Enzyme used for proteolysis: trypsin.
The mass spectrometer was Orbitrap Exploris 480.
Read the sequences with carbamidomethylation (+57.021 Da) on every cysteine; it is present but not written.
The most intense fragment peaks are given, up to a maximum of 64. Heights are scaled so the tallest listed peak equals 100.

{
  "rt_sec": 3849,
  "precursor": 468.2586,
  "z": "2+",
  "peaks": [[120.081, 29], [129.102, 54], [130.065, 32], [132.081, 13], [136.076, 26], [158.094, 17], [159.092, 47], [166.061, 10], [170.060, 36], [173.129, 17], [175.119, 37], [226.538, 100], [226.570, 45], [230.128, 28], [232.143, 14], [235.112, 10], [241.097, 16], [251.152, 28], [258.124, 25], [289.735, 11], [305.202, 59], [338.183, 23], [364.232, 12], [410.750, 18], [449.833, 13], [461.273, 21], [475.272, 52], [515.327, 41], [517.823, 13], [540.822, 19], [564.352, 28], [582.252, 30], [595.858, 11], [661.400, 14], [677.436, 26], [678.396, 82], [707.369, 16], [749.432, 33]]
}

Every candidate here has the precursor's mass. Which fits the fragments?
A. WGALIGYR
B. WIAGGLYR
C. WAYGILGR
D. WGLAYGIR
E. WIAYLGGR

Final answer: C, WAYGILGR. A count of matched b and y ions gives 3 for A, 3 for B, 6 for C, 2 for D and 3 for E.

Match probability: 0.99
Fragment matches: y(6) at 678.396, imm W at 159.092, y(5) at 515.327, y(1) at 175.119, y(7) at 749.432, a(2) at 230.128, imm Y at 136.076, b(2) at 258.124, y(1)-NH3 at 158.094, y(2) at 232.143